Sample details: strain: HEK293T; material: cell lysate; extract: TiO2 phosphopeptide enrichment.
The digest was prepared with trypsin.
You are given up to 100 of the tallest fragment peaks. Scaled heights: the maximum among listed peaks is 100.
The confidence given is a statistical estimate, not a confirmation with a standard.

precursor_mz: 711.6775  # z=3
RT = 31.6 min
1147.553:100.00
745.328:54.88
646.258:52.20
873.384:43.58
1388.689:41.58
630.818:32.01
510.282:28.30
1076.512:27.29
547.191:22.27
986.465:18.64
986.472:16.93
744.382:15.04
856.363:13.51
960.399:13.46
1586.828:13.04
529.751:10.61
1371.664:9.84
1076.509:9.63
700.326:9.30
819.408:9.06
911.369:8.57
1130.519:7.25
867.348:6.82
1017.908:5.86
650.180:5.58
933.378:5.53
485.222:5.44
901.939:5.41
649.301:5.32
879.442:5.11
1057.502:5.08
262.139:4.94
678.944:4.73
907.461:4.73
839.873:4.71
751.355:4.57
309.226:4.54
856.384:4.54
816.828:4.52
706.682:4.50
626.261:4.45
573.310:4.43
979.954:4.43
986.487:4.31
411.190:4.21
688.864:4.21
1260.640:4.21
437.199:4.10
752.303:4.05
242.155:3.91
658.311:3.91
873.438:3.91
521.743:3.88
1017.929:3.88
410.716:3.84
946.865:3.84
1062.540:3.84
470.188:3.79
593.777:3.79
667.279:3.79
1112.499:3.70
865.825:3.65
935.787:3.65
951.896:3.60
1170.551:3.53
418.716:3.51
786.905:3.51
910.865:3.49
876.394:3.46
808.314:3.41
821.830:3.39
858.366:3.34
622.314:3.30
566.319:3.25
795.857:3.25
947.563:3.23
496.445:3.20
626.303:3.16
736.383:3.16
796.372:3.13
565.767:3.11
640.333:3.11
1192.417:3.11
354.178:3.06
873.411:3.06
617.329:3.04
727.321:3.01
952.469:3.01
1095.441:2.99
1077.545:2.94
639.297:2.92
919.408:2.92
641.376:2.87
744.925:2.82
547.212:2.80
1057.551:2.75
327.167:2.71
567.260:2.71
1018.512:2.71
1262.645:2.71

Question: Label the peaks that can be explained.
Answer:
- y3, 547.191
- y4, 646.258
- y5, 745.328
- y6, 873.384
- y6^2, 437.199
- y7, 986.472
- y8, 1057.502
- y9^2, 593.777
- b5, 510.282
- b8, 819.408
- b10, 1076.512
- b11, 1147.553
- b12, 1260.640
- b12^2, 630.818
- b13, 1388.689
- b14^2, 744.382
- b15, 1586.828
- b17^2, 979.954
- y5-H2O, 727.321
- y6-NH3, 856.363
- y7-NH3^2, 485.222
- y10-NH3^2, 649.301
- b10-H2O^2, 529.751
- b11-NH3, 1130.519
- b11-NH3^2, 565.767
- b12-NH3^2, 622.314
- b13-NH3, 1371.664
- int(PGQA), 354.178
- int(PDQE), 470.188

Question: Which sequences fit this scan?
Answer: RPGQAPPDQEALQVVY(+79.97)ER
Estimated probability: 99%

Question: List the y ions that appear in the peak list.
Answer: y3, y4, y5, y6, y7, y8 and y9.